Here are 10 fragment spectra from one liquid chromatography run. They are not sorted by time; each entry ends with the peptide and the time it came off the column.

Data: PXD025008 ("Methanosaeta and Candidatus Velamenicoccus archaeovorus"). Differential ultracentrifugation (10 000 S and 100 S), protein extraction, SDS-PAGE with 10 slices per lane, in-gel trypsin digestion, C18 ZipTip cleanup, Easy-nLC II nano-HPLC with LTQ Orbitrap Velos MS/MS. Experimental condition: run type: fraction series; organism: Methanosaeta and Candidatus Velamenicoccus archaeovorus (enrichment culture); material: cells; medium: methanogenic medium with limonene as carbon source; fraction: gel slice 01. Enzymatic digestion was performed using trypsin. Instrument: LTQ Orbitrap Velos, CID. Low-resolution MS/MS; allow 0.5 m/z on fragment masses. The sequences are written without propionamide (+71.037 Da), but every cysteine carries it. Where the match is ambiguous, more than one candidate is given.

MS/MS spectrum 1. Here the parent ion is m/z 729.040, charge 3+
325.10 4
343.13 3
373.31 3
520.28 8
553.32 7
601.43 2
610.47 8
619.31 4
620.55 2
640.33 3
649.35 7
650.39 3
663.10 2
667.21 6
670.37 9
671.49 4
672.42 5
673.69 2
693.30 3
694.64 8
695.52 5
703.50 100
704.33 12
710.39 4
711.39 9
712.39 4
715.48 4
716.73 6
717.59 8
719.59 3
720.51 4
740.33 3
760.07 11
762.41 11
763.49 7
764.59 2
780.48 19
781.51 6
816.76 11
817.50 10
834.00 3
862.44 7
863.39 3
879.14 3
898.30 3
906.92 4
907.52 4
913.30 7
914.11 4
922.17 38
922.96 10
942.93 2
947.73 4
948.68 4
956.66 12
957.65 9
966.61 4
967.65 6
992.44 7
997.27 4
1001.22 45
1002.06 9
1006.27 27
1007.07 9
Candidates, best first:
1) AISAPINIWNDQQDVM(ox)VVR	confident
Matched peaks:
343.13: b4
373.31: y3
520.28: y4
610.47: y10++
619.31: y5
649.35: b7-H2O
703.50: y11++
717.59: b13-H2O++
760.07: y12++
762.41: b8-H2O
780.48: b8
781.51: b8 isotope
816.76: y13++
862.44: y7
863.39: y7 isotope
922.17: y15++
956.66: b17++
966.61: b9
1001.22: y17++
1006.27: b18++
tR = 61.1 min

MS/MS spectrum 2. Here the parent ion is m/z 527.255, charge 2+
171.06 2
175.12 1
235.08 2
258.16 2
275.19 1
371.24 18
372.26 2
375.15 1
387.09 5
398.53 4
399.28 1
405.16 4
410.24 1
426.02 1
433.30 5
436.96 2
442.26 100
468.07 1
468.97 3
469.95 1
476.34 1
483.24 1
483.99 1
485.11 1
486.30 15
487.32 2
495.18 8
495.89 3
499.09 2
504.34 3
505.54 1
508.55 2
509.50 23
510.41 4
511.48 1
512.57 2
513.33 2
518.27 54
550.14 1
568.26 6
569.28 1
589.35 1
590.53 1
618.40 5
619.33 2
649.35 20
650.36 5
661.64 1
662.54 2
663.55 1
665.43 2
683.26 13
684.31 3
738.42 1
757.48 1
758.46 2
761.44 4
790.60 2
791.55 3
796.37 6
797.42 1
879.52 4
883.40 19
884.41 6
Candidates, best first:
1) GISM(ox)YDPVR	confident
Matched peaks:
371.24: y3
372.26: y3 isotope
387.09: b4-H2O
405.16: b4
442.26: y7++
486.30: y4
487.32: y4 isotope
518.27: prec-H2O++
568.26: b5
569.28: b5 isotope
649.35: y5
650.36: y5 isotope
683.26: b6
684.31: b6 isotope
796.37: y6
797.42: y6 isotope
879.52: b8
883.40: y7
884.41: y7 isotope
tR = 33.1 min

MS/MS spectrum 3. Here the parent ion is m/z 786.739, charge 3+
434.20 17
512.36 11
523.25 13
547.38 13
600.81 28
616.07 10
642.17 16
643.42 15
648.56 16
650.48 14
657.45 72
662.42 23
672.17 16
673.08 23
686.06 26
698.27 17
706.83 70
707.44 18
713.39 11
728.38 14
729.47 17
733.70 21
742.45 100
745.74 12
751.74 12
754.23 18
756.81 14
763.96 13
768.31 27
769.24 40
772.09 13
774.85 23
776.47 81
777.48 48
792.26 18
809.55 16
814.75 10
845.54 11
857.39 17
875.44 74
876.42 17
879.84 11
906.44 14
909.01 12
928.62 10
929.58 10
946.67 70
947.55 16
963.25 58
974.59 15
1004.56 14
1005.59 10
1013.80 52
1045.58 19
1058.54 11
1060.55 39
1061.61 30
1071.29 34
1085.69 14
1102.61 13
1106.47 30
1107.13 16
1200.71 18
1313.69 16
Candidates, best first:
1) AAIEENTKDIDIVAVNDLTDAK	confident
Matched peaks:
434.20: y4
547.38: y5
600.81: b11++
648.56: b12-H2O++
657.45: b12++
662.42: y6
706.83: b13++
729.47: b7
742.45: b14++
751.74: y14++
776.47: y7
777.48: y7 isotope
792.26: b15++
875.44: y8
876.42: y8 isotope
906.44: b17++
946.67: y9
947.55: y9 isotope
963.25: b18++
1004.56: b19-H2O++
1013.80: b19++
1045.58: y10
1071.29: b20++
1085.69: b10
1200.71: b11
1313.69: b12
tR = 56.1 min

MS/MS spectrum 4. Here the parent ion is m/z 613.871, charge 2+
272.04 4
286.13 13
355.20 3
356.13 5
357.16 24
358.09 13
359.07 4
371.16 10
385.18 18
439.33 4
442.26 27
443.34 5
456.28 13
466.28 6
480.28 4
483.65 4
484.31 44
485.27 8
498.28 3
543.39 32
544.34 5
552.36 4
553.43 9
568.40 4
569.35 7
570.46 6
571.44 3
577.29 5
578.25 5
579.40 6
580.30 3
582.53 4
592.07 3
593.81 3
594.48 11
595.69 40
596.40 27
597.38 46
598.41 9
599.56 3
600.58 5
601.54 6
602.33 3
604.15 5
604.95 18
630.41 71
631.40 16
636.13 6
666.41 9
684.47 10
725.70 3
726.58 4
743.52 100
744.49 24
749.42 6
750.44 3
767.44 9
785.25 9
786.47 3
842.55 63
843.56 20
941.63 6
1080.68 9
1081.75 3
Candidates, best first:
1) IGDVVLSTPVVK	confident
Matched peaks:
286.13: b3
357.16: a4
385.18: b4
442.26: y4
443.34: y4 isotope
456.28: a5
466.28: b5-H2O
484.31: b5
485.27: b5 isotope
543.39: y5
544.34: y5 isotope
569.35: a6
579.40: b6-H2O
597.38: b6
598.41: b6 isotope
604.95: prec-H2O++
630.41: y6
631.40: y6 isotope
666.41: b7-H2O
684.47: b7
743.52: y7
744.49: y7 isotope
767.44: b8-H2O
842.55: y8
843.56: y8 isotope
941.63: y9
1080.68: b11
1081.75: b11 isotope
tR = 44.2 min

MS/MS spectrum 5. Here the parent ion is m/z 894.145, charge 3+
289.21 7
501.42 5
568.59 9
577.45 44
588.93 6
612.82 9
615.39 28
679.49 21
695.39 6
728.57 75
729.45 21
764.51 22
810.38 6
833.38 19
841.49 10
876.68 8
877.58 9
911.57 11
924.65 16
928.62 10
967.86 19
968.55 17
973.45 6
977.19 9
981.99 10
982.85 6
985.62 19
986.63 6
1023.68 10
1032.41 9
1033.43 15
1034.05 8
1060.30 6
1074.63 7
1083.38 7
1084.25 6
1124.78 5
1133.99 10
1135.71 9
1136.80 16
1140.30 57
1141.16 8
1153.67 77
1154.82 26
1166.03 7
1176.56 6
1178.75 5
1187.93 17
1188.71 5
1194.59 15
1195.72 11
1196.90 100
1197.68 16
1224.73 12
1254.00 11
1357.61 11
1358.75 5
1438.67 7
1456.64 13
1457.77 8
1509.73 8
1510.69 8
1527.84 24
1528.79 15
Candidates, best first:
1) VTITTTTDPTYYVAPAGSLINVLNR	confident
Matched peaks:
289.21: y2
501.42: y4
577.45: y11++
612.82: y12++
615.39: y5
679.49: b12++
728.57: y6
729.45: y6 isotope
764.51: b14++
833.38: b8
841.49: y7
911.57: y8-NH3 or b18-H2O++
924.65: y17++
928.62: y8
977.19: b19++
981.99: y18++
985.62: y9
986.63: y9 isotope
1023.68: y19-H2O++
1032.41: y19++
1033.43: b20++
1083.38: y20++
1124.78: y21-H2O++
1133.99: y21++
1135.71: y11-H2O
1140.30: b22++
1153.67: y11
1154.82: y11 isotope
1176.56: b11-H2O
1187.93: b23-H2O++
1194.59: b11
1195.72: b11 isotope
1196.90: b23++
1224.73: y12
1254.00: b24++
1357.61: b12
1358.75: b12 isotope
1438.67: b13-H2O
1456.64: b13
1457.77: b13 isotope
1509.73: b14-H2O
1510.69: b14-H2O isotope
1527.84: b14
1528.79: b14 isotope
tR = 73.9 min

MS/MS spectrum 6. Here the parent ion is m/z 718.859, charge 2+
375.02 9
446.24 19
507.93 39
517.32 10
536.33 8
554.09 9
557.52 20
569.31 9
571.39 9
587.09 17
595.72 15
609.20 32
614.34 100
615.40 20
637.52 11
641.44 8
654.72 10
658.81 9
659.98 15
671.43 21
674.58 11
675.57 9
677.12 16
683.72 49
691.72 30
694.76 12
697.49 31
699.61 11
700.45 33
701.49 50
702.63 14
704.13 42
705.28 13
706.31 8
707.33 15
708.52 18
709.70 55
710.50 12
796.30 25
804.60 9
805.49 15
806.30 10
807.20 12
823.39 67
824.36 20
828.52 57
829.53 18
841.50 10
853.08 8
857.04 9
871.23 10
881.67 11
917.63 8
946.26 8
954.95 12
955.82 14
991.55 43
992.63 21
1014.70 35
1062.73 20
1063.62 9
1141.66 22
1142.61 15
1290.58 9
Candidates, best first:
1) DMQAYLTPEQLK	confident
Matched peaks:
375.02: b3
446.24: b4
517.32: y4
609.20: b5
614.34: y5
615.40: y5 isotope
709.70: prec-H2O++
823.39: b7
824.36: b7 isotope
828.52: y7
829.53: y7 isotope
991.55: y8
992.63: y8 isotope
1062.73: y9
1063.62: y9 isotope
1290.58: b11
tR = 52.3 min

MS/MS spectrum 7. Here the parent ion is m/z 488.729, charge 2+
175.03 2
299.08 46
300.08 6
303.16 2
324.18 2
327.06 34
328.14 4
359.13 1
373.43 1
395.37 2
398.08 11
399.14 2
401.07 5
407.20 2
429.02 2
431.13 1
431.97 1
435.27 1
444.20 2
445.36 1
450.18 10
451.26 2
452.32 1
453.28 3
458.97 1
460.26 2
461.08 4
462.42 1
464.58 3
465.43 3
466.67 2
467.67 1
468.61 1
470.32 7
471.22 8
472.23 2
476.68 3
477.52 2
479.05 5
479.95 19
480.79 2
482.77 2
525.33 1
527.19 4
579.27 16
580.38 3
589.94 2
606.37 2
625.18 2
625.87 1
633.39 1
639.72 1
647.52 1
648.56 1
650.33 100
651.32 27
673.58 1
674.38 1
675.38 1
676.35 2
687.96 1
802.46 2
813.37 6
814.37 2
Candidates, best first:
1) YYAEFQR	confident
Matched peaks:
299.08: a2
303.16: y2
327.06: b2
398.08: b3
399.14: b3 isotope
450.18: y3
451.26: y3 isotope
479.95: prec-H2O++
527.19: b4
579.27: y4
580.38: y4 isotope
650.33: y5
651.32: y5 isotope
813.37: y6
814.37: y6 isotope
tR = 28.4 min

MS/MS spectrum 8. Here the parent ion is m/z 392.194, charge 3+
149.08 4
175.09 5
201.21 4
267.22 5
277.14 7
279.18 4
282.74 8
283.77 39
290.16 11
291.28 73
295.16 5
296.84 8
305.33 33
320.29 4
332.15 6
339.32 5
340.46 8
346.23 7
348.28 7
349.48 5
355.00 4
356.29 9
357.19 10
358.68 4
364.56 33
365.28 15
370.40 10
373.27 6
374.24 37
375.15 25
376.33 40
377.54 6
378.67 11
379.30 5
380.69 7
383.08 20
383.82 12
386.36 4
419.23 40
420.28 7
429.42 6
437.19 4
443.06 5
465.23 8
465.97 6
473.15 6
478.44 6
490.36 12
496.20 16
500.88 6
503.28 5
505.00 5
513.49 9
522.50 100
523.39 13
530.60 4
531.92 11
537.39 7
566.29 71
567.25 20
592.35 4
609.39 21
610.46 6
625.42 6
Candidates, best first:
1) MNHLLFEDR	confident
Matched peaks:
175.09: y1
283.77: y4++
290.16: y2
305.33: b5++
340.46: y5++
378.67: b6++
383.08: b3
419.23: y3
420.28: y3 isotope
465.23: y7++
496.20: b4
513.49: y8-H2O++
522.50: y8++
566.29: y4
567.25: y4 isotope
609.39: b5
610.46: b5 isotope
tR = 37.5 min

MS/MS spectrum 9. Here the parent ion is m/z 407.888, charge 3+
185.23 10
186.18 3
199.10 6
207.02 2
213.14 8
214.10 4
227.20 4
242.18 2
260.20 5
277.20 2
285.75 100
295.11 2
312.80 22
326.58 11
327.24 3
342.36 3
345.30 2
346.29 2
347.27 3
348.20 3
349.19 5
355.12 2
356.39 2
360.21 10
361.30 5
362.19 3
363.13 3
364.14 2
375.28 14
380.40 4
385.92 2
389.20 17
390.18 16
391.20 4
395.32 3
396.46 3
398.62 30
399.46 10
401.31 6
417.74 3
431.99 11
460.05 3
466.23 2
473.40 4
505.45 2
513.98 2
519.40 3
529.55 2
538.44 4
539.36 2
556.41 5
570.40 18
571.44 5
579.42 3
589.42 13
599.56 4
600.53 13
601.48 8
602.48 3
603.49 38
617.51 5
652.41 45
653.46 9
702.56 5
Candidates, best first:
1) CHLGGIPLGQR	fairly confident
Matched peaks:
213.14: b3++
285.75: y5++
326.58: b6++
360.21: y3
375.28: b7++
431.99: b8++
473.40: y4
570.40: y5
571.44: y5 isotope
652.41: b6
653.46: b6 isotope
tR = 30.9 min

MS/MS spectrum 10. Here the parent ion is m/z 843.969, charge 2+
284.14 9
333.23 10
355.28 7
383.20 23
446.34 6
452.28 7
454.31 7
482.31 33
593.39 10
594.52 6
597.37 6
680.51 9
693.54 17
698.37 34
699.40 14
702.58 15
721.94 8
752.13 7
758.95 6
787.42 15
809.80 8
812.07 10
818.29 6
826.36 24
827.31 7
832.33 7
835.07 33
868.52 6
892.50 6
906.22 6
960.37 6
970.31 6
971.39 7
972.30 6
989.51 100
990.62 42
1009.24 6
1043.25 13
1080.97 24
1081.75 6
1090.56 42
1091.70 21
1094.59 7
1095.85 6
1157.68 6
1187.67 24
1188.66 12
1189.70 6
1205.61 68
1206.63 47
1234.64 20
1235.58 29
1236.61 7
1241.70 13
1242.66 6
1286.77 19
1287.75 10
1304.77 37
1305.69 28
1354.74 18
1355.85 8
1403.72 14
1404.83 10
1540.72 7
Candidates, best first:
1) GLIVVDTPDALFIADK	confident
Matched peaks:
284.14: b3
333.23: y3
355.28: a4
383.20: b4
446.34: y4
454.31: a5
482.31: b5
593.39: y5
597.37: b6
680.51: b7-H2O
693.54: y13-H2O++
698.37: b7
699.40: b7 isotope
702.58: y13++
758.95: y14++
835.07: prec-H2O++
989.51: y9
990.62: y9 isotope
1090.56: y10
1091.70: y10 isotope
1094.59: b11
1187.67: y11-H2O
1188.66: y11-H2O isotope
1205.61: y11
1206.63: y11 isotope
1241.70: b12
1242.66: b12 isotope
1304.77: y12
1305.69: y12 isotope
1354.74: b13
1355.85: b13 isotope
1403.72: y13
1404.83: y13 isotope
1540.72: b15
tR = 72.3 min